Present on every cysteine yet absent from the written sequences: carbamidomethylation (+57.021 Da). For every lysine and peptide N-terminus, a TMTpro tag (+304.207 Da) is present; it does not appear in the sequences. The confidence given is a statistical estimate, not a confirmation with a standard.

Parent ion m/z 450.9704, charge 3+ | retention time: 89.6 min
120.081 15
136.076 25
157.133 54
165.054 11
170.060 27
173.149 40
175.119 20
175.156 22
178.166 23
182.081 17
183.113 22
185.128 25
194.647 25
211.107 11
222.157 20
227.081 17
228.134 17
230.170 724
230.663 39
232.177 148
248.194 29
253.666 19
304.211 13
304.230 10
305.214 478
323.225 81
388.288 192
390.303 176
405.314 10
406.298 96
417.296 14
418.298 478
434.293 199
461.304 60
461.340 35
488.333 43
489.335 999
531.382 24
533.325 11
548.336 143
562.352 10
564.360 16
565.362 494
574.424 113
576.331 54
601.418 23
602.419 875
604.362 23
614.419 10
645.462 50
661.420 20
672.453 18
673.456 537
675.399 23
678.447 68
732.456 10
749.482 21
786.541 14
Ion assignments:
y2 +NK: 565.36
y3 +L: 678.45
y4 +A: 749.48
b1 +I: 418.30
b2 +A: 489.34
b3 +L: 602.42
b4 +A: 673.46
b5 +L: 786.54
y1-NH3: 434.29
y2-NH3: 548.34
y3-NH3: 661.42
y4-NH3: 732.46
a1: 390.30
a2: 461.34
a3: 574.42
a4: 645.46
AL-CO internal: 157.13
AL internal: 185.13
LN internal: 228.13
tag ion: 305.21
Matches:
- IALALNK, probability 50%
- LALALNK, probability 50%
The I/L forms fit the peaks equally well.

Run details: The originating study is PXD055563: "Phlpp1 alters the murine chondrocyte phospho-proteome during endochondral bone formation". Biological source: Mus musculus. Sample conditions: material: chondrocytes; extract: total protein (unenriched); fraction: 12. Proteolysis: trypsin. Mass spectrometer: Orbitrap Fusion Lumos.